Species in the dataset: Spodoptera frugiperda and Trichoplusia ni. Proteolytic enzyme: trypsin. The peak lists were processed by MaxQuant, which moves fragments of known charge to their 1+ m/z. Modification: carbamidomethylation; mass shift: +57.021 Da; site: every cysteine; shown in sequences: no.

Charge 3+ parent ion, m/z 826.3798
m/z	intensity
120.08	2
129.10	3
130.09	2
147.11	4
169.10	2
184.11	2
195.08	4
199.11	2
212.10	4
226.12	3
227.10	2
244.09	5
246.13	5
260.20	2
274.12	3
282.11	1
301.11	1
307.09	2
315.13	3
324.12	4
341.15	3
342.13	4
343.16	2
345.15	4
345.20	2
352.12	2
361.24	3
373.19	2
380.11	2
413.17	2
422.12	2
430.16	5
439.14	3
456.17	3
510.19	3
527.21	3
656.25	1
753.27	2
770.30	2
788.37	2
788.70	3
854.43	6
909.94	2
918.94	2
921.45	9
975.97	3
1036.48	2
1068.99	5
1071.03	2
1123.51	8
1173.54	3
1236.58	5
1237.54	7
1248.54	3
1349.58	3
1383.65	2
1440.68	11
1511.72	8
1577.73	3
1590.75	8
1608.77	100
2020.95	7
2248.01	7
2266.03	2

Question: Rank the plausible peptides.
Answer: NPEDANEVPAGFLSDCREDTLK, probability 0.99

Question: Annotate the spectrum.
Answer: 120.08 imm(F) | 129.10 y1-18 | 130.09 y1-17 | 147.11 y1 | 169.10 internal PA | 184.11 a2 | 195.08 b2-17 | 199.11 internal PE-28 | 212.10 b2 | 226.12 internal PAG | 227.10 internal PE | 244.09 internal NE | 260.20 y2 | 301.11 internal DAN | 315.13 internal ANE | 324.12 b3-17 | 341.15 b3 | 342.13 internal PED | 343.16 internal NEV | 361.24 y3 | 373.19 internal PAGF | 413.17 internal PEDA | 430.16 internal EDAN | 439.14 b4-17 | 456.17 b4 | 510.19 b5-17 | 527.21 b5 | 656.25 internal PEDANE | 753.27 b7-17 | 770.30 b7 | 854.43 y15(2+) | 909.94 y16-18(2+) | 918.94 y16(2+) | 921.45 y7 | 975.97 y17(2+) | 1036.48 y8 | 1068.99 y19(2+) | 1123.51 y9 | 1173.54 y21-17(2+) | 1236.58 y10 | 1383.65 y11 | 1440.68 y12 | 1511.72 y13 | 1590.75 y14-18 | 1608.77 y14 | 2248.01 y20-18 | 2266.03 y20

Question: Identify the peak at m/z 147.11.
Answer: Peak at m/z 147.11, assigned y1: the last residue (K), charge 1+.

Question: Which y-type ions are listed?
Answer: y1, y2, y3, y7, y8, y9, y10, y11, y12, y13, y14, y15, y16, y17, y19 and y20.